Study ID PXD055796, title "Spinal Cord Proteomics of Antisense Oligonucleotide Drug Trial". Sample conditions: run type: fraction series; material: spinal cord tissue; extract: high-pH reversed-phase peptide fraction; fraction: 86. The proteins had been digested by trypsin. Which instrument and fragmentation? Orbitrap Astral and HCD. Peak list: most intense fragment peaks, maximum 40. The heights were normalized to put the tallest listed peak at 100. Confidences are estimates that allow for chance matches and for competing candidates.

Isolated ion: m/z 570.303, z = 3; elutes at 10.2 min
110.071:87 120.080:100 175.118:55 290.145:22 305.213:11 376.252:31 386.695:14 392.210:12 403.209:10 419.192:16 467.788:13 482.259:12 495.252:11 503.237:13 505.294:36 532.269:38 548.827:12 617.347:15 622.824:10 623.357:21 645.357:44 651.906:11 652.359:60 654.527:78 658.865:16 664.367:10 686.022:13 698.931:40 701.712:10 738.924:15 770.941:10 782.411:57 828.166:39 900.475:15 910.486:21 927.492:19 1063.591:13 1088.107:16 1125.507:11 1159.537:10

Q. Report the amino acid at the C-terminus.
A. Arginine [R].

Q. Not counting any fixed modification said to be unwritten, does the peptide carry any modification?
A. Yes, the peptide bears a TMTpro tag on the N-terminus.

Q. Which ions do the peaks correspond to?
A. 175.118 = y1+ | 290.145 = y2+ | 419.192 = y3+ | 532.269 = y4+ | 645.357 = y5+ | 782.411 = y6+ | 910.486 = y7+ | 376.252 = b1+ | 505.294 = b2+ | 652.359 = b3+ | 927.492 = b5+ | 110.071 = Imm-H | 120.080 = Imm-F | 305.213 = cleaved tag

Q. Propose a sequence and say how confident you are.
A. (+304.21)-AEFFQHLIEDR, 99%